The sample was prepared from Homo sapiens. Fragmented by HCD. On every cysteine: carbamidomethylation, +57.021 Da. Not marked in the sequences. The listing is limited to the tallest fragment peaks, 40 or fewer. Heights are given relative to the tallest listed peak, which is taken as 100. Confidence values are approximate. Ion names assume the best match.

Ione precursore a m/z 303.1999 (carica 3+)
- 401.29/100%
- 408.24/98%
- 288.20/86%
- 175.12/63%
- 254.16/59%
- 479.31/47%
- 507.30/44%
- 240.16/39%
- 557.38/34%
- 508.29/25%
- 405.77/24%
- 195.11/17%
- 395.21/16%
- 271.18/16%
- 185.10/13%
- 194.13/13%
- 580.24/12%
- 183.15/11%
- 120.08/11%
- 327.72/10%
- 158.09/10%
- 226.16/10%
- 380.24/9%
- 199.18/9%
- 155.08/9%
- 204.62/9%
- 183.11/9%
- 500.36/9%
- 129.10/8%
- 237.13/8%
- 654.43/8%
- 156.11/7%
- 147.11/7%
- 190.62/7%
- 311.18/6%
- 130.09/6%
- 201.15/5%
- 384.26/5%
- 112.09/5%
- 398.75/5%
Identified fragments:
175.12,y1 +R
288.20,y2 +L
401.29,y3 +L
201.15,y3^2
500.36,y4 +V
557.38,y5 +G
654.43,y6 +P
327.72,y6^2
405.77,y7^2 +R
254.16,b2 +PR
408.24,b4 +PG
204.62,b4^2
507.30,b5 +V
158.09,y1-NH3
271.18,y2-NH3
384.26,y3-NH3
237.13,b2-NH3
380.24,a4
479.31,a5
155.08,int PG
311.18,int RPG
112.09,Imm-R-NH3
Match: PRPGVLLR (99%)
Formula: C41H74N14O9; Mass error: +1.7 ppm; Bond coverage: 7 of 7; Protein match: Coagulation factor VII (F7, P08709); Residues: 455-462; Protein's organism: Homo sapiens; Precursor neutral mass: 906.578 Da